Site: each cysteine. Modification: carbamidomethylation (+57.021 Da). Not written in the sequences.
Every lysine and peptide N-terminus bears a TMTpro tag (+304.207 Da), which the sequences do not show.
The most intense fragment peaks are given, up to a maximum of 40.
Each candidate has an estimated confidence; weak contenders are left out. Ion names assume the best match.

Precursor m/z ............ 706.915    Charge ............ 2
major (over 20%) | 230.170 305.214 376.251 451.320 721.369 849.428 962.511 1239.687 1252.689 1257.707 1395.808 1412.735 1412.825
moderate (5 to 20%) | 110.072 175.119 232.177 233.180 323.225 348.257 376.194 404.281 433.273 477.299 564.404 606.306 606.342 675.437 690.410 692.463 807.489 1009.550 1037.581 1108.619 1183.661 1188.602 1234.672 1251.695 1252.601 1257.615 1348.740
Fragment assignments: 451.320 is y1 +K, 564.404 is y2 +I, 692.463 is y3 +Q, 807.489 is y4 +D, 1037.581 is y6 +TE, 376.251 is b1 +A, 477.299 is b2 +T, 606.342 is b3 +E, 721.369 is b4 +D, 849.428 is b5 +Q, 962.511 is b6 +I, 675.437 is y3-17, 348.257 is a1, 1412.825 is precursor, 305.214 is cleaved tag
Best match: ATEDQIK
Estimated confidence: near certain, 99%
Molecular formula: C49[13C]14H107N11[15N]4O20 | Matched intensity: 44% | Cleavages seen: 6 of 6 | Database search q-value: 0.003 | Source protein: Vacuolar protein sorting-associated protein 16 homolog (VPS16, A0A9F5IXL9) | Species: Python bivittatus | Stretches of unproven order: none

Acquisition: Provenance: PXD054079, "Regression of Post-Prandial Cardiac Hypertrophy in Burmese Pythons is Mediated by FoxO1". The sample material stems from Python bivittatus. Experimental condition: material: heart ventricle tissue; mixed: pooled feeding timepoints (TMT multiplex). Enzyme used for proteolysis: trypsin. What were the spectra measured on? Q Exactive HF-X. Processing: isotope clusters collapsed and converted to charge 1; other peaks left as measured.